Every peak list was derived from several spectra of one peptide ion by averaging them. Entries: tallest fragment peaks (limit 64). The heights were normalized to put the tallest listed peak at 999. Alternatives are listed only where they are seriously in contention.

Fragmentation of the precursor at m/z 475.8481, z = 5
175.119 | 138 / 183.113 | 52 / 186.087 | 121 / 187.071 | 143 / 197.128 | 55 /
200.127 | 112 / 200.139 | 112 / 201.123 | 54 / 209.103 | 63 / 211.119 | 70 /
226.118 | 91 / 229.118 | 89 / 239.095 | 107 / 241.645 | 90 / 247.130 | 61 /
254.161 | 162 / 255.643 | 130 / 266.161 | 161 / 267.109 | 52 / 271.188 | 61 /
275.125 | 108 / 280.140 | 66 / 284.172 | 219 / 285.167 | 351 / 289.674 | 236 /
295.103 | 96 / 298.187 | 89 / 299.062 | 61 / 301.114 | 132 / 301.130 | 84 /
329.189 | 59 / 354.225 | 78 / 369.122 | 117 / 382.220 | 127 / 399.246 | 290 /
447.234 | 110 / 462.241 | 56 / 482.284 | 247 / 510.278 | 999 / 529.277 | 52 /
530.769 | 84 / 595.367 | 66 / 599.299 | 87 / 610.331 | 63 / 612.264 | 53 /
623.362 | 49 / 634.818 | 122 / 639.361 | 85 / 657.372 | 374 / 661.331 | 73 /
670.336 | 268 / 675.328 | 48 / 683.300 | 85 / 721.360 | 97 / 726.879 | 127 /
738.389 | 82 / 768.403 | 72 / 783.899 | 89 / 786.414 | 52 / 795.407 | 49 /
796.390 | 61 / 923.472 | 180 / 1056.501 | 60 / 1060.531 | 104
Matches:
1. GARPQIDANLAAHHHEPLYHK, 0.99
Modified residues: none
Theoretical neutral mass: 2374.2043 Da
Backbone bonds with an ion: 16 of 20
From protein: Amino-acid acetyltransferase (argA, P0A6C5)
Organism: Escherichia coli
Stretches of unproven order: G1-R3, P17-L18, H20-K21
Fragment assignments:
* 186.09 = internal-AN
* 187.07 = internal-DA
* 201.12 = internal-ID-CO
* 209.10 = internal-AH
* 226.12 = internal-PQ
* 229.12 = internal-ID
* 247.13 = b5-NH3(2+)
* 254.16 = internal-RP
* 255.64 = b5(2+)
* 266.16 = y2-H2O
* 267.11 = internal-HE
* 275.13 = internal-HH
* 280.14 = internal-AAH
* 284.17 = y2
* 285.17 = b3
* 301.11 = internal-DAN
* 301.13 = internal-YH
* 329.19 = y5(2+)
* 354.23 = a4
* 382.22 = b4
* 447.23 = y3
* 462.24 = b9(2+)
* 482.28 = a5
* 510.28 = b5
* 530.77 = y8(2+)
* 595.37 = a6
* 599.30 = y9(2+)
* 623.36 = b6
* 634.82 = y10(2+)
* 657.37 = y5
* 661.33 = y11-H2O(2+)
* 670.34 = y11(2+)
* 721.36 = b7-NH3
* 726.88 = b14(2+)
* 738.39 = b7
* 768.40 = y6-H2O
* 783.90 = y13(2+)
* 786.41 = y6
* 795.41 = b15(2+)
* 923.47 = b9
* 1060.53 = y8

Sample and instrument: Organism(s): Escherichia coli. The fragments were produced by HCD.